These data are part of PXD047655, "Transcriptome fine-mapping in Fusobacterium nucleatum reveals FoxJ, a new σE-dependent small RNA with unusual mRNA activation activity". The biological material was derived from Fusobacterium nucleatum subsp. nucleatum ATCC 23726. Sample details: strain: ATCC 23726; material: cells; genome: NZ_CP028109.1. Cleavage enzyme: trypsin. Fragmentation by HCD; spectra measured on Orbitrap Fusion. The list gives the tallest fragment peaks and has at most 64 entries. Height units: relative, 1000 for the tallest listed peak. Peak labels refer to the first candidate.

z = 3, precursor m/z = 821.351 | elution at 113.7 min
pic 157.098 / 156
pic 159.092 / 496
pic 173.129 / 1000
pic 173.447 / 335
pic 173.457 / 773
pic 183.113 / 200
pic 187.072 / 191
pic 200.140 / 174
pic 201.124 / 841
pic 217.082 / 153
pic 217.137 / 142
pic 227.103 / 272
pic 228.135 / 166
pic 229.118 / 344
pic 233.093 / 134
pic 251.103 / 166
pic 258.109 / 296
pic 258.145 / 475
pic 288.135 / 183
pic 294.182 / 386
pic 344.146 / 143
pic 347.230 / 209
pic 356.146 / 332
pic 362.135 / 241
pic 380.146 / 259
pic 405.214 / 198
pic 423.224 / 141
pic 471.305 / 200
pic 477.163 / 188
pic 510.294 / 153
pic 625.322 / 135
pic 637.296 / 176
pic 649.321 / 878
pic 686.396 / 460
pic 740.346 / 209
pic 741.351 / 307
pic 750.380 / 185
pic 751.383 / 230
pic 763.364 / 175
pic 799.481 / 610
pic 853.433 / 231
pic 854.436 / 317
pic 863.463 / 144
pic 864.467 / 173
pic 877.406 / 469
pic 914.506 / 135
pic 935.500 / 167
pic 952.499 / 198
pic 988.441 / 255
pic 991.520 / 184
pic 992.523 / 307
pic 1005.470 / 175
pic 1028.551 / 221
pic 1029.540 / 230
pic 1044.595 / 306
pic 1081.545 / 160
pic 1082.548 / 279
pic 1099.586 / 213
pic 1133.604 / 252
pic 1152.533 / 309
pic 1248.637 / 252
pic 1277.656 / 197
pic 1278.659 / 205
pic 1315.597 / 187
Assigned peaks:
y(2) +FK 294.18
y(3) +E 423.22
y(5) +PE 649.32
y(6) +N 763.36
y(7) +N 877.41
y(8) +Q 1005.47
y(9) +F 1152.53
y(10) +Y 1315.60
b(2) +AD 187.07
y(3)-H2O 405.21
y(8)-NH3 988.44
internal-PEE 356.15
internal-YSE-H2O 362.14
internal-YSE 380.15
immonium W 159.09
Putative peptide: ADYSEYMTWYFQNNPEEFK (very high, 99%)
Chemical formula: C114H148N24O36S
Matched intensity: 26%
Bonds covered: 9 of 18
Protein: Cytidylyltransferase (spsF, D5RFG0)
Species: Fusobacterium nucleatum
Precursor neutral mass: 2461.031 Da
Residues the ladder does not order: A1-D2, Y3-W9, P15-E16, F18-K19